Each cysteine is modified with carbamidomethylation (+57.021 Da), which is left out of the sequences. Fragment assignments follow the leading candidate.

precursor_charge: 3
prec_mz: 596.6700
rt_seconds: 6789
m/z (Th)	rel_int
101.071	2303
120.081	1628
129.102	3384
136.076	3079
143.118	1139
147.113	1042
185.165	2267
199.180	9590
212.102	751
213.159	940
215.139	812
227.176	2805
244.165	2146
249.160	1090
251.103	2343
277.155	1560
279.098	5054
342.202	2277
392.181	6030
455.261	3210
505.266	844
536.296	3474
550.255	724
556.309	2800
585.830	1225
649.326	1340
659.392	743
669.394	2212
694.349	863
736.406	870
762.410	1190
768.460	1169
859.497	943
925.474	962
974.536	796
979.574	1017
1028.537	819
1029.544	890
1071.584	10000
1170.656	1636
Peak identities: y1 +K (147.113); y5 (659.392); y7 +TV (859.497); y8 +D (974.536); y9 +P (1071.584); y9++ (536.296); y10 +V (1170.656); y10++ (585.830); b2 +LL (227.176); b3 +D (342.202); b4 +Y (505.266); y1-H2O (129.102); a2 (199.180); int. IV-CO (185.165); int. IV (213.159); int. YI-CO (249.160); int. DY-CO (251.103); int. YI (277.155); int. DY (279.098); int. LDY (392.181); int. PDTVHV (649.326); imm Y (136.076)
Suggested sequence: LLDYIVPDTVHVLYK
Chance of being right: 99%
Formula: C86H134N18O23 | Monoisotopic mass: 1786.9869 Da | Precursor mass error: +0.7 ppm | Share of listed intensity explained: 71% | Neutral mass: 1786.988 Da
Probable second peptide in the scan: GIKDWSDLIKDDVQVITPNPK (4+, m/z 596.07): y2 (244.165); y4 (455.261); y5 (556.309); y6 (669.394); y7 (768.460); b9 (1028.537)

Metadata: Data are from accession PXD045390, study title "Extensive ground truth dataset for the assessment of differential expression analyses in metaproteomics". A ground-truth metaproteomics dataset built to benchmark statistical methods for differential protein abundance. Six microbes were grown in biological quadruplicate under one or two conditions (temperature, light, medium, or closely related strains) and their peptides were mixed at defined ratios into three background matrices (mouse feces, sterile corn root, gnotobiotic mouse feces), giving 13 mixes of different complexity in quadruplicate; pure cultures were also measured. FASP (pure cultures, matrix 1) or S-Trap (matrices 2, 3) lysis and tryptic digestion, C18 desalting; peptides mixed at defined ratios; 1 µg on 75 cm C18 nanoLC, 140 min gradient, Orbitrap Exploris 480 DDA top15. Enzymatic digestion was performed using trypsin. Tandem mass spectra were obtained on Orbitrap Exploris 480 by means of HCD fragmentation.